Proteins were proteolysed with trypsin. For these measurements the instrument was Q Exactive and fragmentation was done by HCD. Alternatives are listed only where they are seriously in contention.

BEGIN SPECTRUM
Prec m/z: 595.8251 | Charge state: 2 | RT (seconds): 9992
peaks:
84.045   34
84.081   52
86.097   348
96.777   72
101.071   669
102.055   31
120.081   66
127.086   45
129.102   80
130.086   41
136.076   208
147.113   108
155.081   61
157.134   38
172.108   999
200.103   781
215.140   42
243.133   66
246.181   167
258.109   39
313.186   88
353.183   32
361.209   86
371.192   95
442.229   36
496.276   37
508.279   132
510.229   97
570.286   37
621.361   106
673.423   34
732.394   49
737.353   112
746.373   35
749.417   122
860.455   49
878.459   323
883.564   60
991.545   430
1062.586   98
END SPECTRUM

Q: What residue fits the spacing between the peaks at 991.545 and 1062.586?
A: Difference 71.041, in line with alanine (A) (residue mass 71.037).

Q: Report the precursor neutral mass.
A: First m/z − 1.00728, then × 2: 1189.636 Da.

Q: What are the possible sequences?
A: (cam)-AAIEQLFDVK
How sure: highly likely, 85%
Not ruled out: something else (less likely, 15%)

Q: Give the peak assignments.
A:
y1+	147.113
y2+	246.181
y3+	361.209
y4+	508.279
y5+	621.361
y6+	749.417
y7+	878.459
y8+	991.545
y8++	496.276
y9+	1062.586
b2+	200.103
b3+	313.186
b4+	442.229
b5+	570.286
y1-H2O+	129.102
y1-NH3+	130.086
y6-NH3+	732.394
y7-H2O+	860.455
a1+	101.071
a2+	172.108
internal IE-CO	215.140
internal IE	243.133
internal EQ	258.109
internal IEQ-H2O	353.183
internal IEQ	371.192
imm(E-H2O)	84.045
imm(K-NH3)	84.081
imm(L/I)	86.097
imm(E)	102.055
imm(F)	120.081